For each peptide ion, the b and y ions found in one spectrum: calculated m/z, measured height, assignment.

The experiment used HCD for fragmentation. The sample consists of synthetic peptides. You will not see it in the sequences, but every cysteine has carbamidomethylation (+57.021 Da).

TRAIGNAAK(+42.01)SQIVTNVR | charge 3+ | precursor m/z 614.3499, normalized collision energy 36
	175.119 / 13 "y1"
	274.187 / 3 "y2"
	342.693 / 2 "b7^2"
	388.230 / 10 "y3"
	442.277 / 7 "b4"
	463.264 / 9 "b9^2"
	489.278 / 49 "y4"
	499.299 / 2 "b5"
	506.780 / 3 "b10^2"
	570.810 / 4 "b11^2"
	588.346 / 100 "y5"
	613.342 / 23 "b6"
	684.379 / 33 "b7"
	701.430 / 75 "y6"
	727.410 / 28 "b14^2"
	755.416 / 62 "b8"
	829.489 / 42 "y7"
	916.521 / 90 "y8"
	925.521 / 29 "b9"
	1012.553 / 12 "b10"
	1086.627 / 22 "y9"
	1140.612 / 19 "b11"

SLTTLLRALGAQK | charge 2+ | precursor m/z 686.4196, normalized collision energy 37
	147.113 / 63 "y1"
	201.123 / 100 "b2"
	275.171 / 19 "y2"
	302.171 / 17 "b3"
	346.208 / 12 "y3"
	403.230 / 45 "y4"
	513.819 / 5 "b10^2"
	516.303 / 17 "b5"
	535.838 / 15 "y10^2"
	586.362 / 45 "y11^2"
	587.351 / 13 "y6"
	642.904 / 7 "y12^2"
	743.452 / 22 "y7"
	785.488 / 23 "b7"
	856.536 / 72 "y8"
	969.609 / 54 "b9"
	1026.631 / 46 "b10"
	1070.668 / 94 "y10"
	1097.668 / 58 "b11"
	1171.716 / 98 "y11"
	1225.726 / 32 "b12"

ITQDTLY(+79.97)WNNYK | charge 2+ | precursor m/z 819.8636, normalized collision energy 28
	147.113 / 22 "y1"
	215.139 / 14 "b2"
	424.219 / 13 "y3"
	458.225 / 15 "b4"
	538.262 / 20 "y4"
	559.272 / 14 "b5"
	724.341 / 62 "y5"
	967.371 / 100 "y6"
	1080.455 / 46 "y7"
	1181.503 / 53 "y8"
	1296.530 / 87 "y9"

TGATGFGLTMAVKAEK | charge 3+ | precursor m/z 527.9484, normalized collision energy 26
	147.113 / 7 "y1"
	159.076 / 62 "b2"
	230.114 / 27 "b3"
	276.155 / 2 "y2"
	323.200 / 2 "y6^2"
	331.161 / 8 "b4"
	347.193 / 8 "y3"
	388.183 / 3 "b5"
	388.720 / 4 "y7^2"
	439.244 / 10 "y8^2"
	475.287 / 7 "y4"
	495.786 / 4 "y9^2"
	524.297 / 25 "y10^2"
	574.356 / 10 "y5"
	597.831 / 26 "y11^2"
	626.342 / 81 "y12^2"
	645.393 / 20 "y6"
	676.866 / 100 "y13^2"
	705.357 / 2 "b8"
	712.384 / 64 "y14^2"
	718.366 / 1 "b15^2"
	740.895 / 57 "y15^2"
	776.433 / 20 "y7"
	806.404 / 1 "b9"
	877.481 / 30 "y8"
	990.565 / 6 "y9"
	1047.587 / 13 "y10"
	1194.655 / 1 "y11"
	1251.677 / 1 "y12"

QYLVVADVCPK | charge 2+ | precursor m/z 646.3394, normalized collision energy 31
	147.113 / 14 "y1"
	244.166 / 63 "y2"
	292.129 / 34 "b2"
	394.702 / 2 "y7^2"
	404.196 / 33 "y3"
	405.213 / 43 "b3"
	444.236 / 3 "y8^2"
	503.265 / 31 "y4"
	504.282 / 10 "b4"
	618.292 / 24 "y5"
	689.329 / 68 "y6"
	788.397 / 100 "y7"
	789.414 / 18 "b7"
	887.466 / 61 "y8"
	888.483 / 13 "b8"
	1000.550 / 54 "y9"

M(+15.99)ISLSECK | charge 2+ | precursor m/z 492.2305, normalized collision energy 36
	147.113 / 28 "y1"
	261.127 / 19 "b2"
	307.143 / 100 "y2"
	348.159 / 8 "b3"
	436.186 / 12 "y3"
	523.218 / 59 "y4"
	636.302 / 22 "y5"
	723.334 / 71 "y6"
	836.418 / 8 "y7"

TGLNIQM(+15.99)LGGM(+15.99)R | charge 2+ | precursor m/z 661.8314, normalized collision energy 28
	159.076 / 10 "b2"
	175.119 / 5 "y1"
	272.160 / 18 "b3"
	322.154 / 6 "y2"
	379.176 / 11 "y3"
	386.203 / 48 "b4"
	412.691 / 8 "y7^2"
	436.197 / 42 "y4"
	469.233 / 6 "y8^2"
	499.287 / 28 "b5"
	526.255 / 15 "y9^2"
	549.281 / 26 "y5"
	582.797 / 11 "y10^2"
	627.346 / 6 "b6"
	696.317 / 43 "y6"
	824.375 / 100 "y7"
	937.459 / 34 "y8"
	1051.502 / 35 "y9"